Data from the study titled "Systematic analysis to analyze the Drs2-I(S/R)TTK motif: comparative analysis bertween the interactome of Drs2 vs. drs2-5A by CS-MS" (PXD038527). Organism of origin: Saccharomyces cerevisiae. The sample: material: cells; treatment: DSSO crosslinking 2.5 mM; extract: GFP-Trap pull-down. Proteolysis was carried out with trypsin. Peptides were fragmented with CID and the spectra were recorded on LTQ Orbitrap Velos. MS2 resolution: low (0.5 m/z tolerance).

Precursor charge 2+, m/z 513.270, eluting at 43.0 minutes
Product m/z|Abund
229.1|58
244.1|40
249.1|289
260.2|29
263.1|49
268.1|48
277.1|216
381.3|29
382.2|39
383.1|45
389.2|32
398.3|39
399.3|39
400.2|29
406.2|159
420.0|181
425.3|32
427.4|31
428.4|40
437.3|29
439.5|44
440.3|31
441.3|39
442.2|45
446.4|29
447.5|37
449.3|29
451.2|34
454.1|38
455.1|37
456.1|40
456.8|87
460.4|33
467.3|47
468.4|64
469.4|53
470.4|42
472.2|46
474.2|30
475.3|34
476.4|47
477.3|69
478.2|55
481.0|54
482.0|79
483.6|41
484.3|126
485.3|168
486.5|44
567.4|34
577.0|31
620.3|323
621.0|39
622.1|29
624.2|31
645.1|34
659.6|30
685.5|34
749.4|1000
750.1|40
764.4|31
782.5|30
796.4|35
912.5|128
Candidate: IYEISC(cam)LK (confidence 0.95)
Molecular formula: C46H76N10O14S | Calculated monoisotopic mass: 1024.5263 Da | Matched intensity: 46% | Cleavages seen: 4 of 7 | Protein match: Trafficking protein particle complex II-specific subunit 120 (TRS120, Q04183) | Species: Saccharomyces cerevisiae | Neutral mass: 1024.525 Da
Interpreted peaks: 260.2 is y(2), 620.3 is y(5), 749.4 is y(6), 912.5 is y(7), 456.8 is y(7)(2+), 277.1 is b(2), 406.2 is b(3), 249.1 is a(2)